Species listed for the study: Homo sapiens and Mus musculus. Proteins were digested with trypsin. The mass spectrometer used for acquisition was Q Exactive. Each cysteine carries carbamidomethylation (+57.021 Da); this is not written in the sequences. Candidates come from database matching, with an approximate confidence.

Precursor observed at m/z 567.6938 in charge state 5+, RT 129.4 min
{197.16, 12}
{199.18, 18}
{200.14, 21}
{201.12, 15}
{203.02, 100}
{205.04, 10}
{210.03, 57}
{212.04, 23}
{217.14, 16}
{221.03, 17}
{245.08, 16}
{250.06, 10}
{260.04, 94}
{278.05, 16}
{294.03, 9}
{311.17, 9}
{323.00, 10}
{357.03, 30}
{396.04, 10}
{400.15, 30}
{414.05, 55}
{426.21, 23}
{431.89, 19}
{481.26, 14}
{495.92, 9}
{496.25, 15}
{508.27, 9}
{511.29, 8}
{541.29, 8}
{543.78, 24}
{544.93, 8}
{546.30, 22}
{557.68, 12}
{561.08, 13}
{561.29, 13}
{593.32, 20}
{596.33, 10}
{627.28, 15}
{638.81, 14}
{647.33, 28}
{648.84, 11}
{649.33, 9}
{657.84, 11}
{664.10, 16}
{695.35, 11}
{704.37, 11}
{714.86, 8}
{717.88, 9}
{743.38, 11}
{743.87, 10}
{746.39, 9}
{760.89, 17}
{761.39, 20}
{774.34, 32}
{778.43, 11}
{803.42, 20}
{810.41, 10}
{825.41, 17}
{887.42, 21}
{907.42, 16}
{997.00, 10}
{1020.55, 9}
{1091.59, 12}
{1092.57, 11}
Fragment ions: 200.14 b5+++, 245.08 y2-H2O, 400.15 y3, 431.89 b11+++, 508.27 y8++, 543.78 y9++, 593.32 y10++, 627.28 y5, 638.81 b11-NH3++, 647.33 b11++, 648.84 y11-H2O++, 649.33 y11-NH3++, 657.84 y11++, 695.35 b12-NH3++, 714.86 y12++, 760.89 b13++, 761.39 b13++ isotope, 774.34 y6, 825.41 b14++, 887.42 y7
Best candidate: KIIKDGEQHEDLNEVAKLFNIHED
Confidence: 0.90
Formula: C124H196N34O42; Monoisotopic mass: 2833.4246 Da; Mass error: +2.8 ppm; Share of listed intensity explained: 30%; Observed mass: 2833.433 Da